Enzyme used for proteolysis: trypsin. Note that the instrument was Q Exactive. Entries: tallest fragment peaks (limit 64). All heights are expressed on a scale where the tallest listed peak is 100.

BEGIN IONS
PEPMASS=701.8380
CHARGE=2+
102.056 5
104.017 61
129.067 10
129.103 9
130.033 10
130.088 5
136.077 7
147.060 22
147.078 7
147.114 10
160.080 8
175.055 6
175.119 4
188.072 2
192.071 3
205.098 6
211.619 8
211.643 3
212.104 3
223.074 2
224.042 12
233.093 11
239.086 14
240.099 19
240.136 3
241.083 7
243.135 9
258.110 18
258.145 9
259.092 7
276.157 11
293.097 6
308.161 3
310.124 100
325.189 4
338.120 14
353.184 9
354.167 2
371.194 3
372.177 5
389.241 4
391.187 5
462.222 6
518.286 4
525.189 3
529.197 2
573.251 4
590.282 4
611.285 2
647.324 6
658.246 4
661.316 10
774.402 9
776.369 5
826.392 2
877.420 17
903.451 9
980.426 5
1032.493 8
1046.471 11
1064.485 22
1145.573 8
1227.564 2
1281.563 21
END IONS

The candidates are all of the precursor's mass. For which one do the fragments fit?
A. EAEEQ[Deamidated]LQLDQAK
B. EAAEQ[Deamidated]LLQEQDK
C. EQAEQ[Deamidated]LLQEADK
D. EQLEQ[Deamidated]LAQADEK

The peptide is EQLEQ[Deamidated]LAQADEK (D). Matched b and y fragment ions: 1 for A, 1 for B, 5 for C and 12 for D.

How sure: firm, 99%
Annotation: a1 102.056, y1-H2O 129.103, y1-NH3 130.088, y1 147.114, b2-H2O 240.099, b2-NH3 241.083, b2 258.110, y2-H2O 258.145, y2 276.157, b3-H2O 353.184, b3-NH3 354.167, b3 371.194, internal LEQ[Deamidated] 372.177, y3 391.187, y4 462.222, y5-NH3 573.251, y5 590.282, y6 661.316, y7 774.402, y8 903.451, y9 1032.493, y10 1145.573